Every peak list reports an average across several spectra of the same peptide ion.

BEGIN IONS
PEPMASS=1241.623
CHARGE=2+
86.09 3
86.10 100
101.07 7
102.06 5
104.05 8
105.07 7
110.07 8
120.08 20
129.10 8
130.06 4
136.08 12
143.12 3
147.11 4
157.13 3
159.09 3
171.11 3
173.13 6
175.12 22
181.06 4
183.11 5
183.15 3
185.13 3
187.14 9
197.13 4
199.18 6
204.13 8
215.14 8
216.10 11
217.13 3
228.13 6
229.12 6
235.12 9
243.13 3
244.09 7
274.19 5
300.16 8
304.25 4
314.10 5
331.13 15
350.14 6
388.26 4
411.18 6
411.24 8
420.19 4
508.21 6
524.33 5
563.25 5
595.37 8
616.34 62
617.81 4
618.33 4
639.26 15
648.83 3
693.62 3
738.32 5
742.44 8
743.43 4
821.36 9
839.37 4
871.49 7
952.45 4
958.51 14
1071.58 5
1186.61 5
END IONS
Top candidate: PHDTGM[+15.9949]VTLISQDLSEFALHVR
Confidence: 99%
Runners-up: n/a
Mods: oxidation on M6
Explained intensity: 57%
Backbone bonds with an ion: 13 of 21
Order not fixed by the main ion series: P1-H2, T4-G5, M6-Q12
Fragment matches: 86.10: immonium L/I | 101.07: immonium Q | 102.06: immonium E | 104.05: immonium M | 110.07: immonium H | 120.08: immonium F | 157.13: int(AL-CO) | 175.12: y1 | 185.13: int(AL) | 187.14: int(TL-CO) | 197.13: int(TL-H2O) | 215.14: int(TL) | 216.10: int(SQ) | 229.12: int(DL) | 235.12: b2 | 244.09: int(QD) | 274.19: y2 | 331.13: int(SQD) | 350.14: b3 | 411.24: y3 | 508.21: b5 | 524.33: y4 | 595.37: y5 | 742.44: y6 | 743.43: y6+i | 871.49: y7 | 958.51: y8 | 1071.58: y9 | 1186.61: y10

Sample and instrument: The origin of the sample is Escherichia coli. Ion dissociation was performed by HCD.